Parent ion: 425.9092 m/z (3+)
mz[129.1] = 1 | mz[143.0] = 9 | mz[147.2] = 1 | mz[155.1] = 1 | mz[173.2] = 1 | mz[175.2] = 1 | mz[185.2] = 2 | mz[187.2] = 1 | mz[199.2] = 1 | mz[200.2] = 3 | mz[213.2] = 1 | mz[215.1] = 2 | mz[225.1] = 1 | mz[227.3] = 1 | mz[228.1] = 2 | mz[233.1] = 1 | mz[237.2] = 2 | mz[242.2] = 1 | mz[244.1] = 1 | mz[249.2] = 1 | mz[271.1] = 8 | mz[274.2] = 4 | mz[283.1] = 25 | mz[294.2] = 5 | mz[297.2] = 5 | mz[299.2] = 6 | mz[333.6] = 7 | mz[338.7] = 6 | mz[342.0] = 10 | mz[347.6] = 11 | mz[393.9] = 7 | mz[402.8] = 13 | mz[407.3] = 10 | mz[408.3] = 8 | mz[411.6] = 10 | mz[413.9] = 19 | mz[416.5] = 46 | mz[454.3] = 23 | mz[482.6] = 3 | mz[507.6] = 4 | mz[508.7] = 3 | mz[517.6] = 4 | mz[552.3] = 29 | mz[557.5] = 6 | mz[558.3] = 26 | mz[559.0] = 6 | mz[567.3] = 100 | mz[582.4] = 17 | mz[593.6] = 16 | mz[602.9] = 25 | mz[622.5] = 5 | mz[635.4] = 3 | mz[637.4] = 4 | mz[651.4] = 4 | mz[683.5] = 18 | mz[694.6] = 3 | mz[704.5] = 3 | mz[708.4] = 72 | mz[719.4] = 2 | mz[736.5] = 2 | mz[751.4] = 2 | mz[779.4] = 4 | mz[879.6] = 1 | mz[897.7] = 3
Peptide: AAVHTITQGLEK[Label:13C(6)15N(2)]
Posterior probability: 99%
Other contenders: -
Theoretical neutral mass: 1274.7074 Da
Intensity explained: 48%
Backbone bonds with an ion: 6 of 11
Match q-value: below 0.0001
Species: Staphylococcus aureus
Order taken from the database: V3-H4, T5-I6, G9-K12
Peak identities: 143.0 (b2 or y2(2+)); 297.2 (b6(2+)); 342.0 (y6(2+)); 347.6 (b7(2+)); 402.8 (b8-18(2+)); 411.6 (b8(2+)); 454.3 (y4); 552.3 (b11-18(2+)); 558.3 (y10-18(2+)); 567.3 (y10(2+)); 582.4 (y5); 602.9 (y11(2+)); 683.5 (y6); 694.6 (b7); 897.7 (y8)

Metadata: The sample under study is from Staphylococcus aureus subsp. aureus str. Newman. The sample: strain: Newman; material: cells; medium: chemically defined medium without methionine; treatment: methionine addition after methionine deprivation; dose: 10 mM methionine. Peptides were generated by digestion with trypsin. Low-resolution MS/MS; allow 0.5 m/z on fragment masses.